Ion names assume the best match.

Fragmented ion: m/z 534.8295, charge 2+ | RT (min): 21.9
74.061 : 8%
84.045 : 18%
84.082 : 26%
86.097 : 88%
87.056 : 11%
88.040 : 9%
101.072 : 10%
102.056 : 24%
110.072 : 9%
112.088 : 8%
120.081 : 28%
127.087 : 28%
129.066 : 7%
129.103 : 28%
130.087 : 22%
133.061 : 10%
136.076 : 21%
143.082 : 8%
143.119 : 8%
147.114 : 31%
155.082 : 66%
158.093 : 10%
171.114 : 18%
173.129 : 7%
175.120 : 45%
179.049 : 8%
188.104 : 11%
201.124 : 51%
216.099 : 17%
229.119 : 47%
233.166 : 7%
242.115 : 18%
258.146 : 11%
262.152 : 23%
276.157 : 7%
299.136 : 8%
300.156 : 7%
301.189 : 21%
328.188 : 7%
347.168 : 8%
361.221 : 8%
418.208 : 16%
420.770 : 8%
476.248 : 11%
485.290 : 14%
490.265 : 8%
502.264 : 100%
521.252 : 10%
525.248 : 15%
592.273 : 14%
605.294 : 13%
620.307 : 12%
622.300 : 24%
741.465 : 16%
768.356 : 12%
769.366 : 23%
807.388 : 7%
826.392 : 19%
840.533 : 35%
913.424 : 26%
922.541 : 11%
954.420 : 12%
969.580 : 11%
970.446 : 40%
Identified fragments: y1 (147.114), y2 (276.157), y6 (741.465), y7 (840.533), y7^2 (420.770), y8 (969.580), y8^2 (485.290), b2 (229.119), b3 (328.188), b8 (922.541), y1-H2O (129.103), y1-NH3 (130.087), y2-H2O (258.146), a2 (201.124), E-H2O immonium (84.045), K-NH3 immonium (84.082), L/I immonium (86.097), E immonium (102.056), R-NH3 immonium (112.088)
Sequence: VEVVRPLEK (0.98)
Monoisotopic mass: 1067.6339 Da
Matched intensity: 36%
Cleavages seen: 5 of 8
Protein: Nestin (NES, P48681)
Protein positions: 600-608
Protein's organism: Homo sapiens
Observed mass: 1067.644 Da
Specificity: one end was not made by the enzyme
Order not shown by the fragments: V4-L7

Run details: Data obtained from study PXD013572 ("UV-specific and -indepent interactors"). In terms of species, the sample is from Homo sapiens. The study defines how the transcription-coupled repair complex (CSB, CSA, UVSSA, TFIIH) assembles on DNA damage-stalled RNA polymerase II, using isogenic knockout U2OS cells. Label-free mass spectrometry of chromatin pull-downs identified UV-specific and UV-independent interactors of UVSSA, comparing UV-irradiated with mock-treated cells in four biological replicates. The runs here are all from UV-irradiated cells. Enzymatic digestion was performed using trypsin. The fragmentation method was HCD, and the measurements were made on Q Exactive.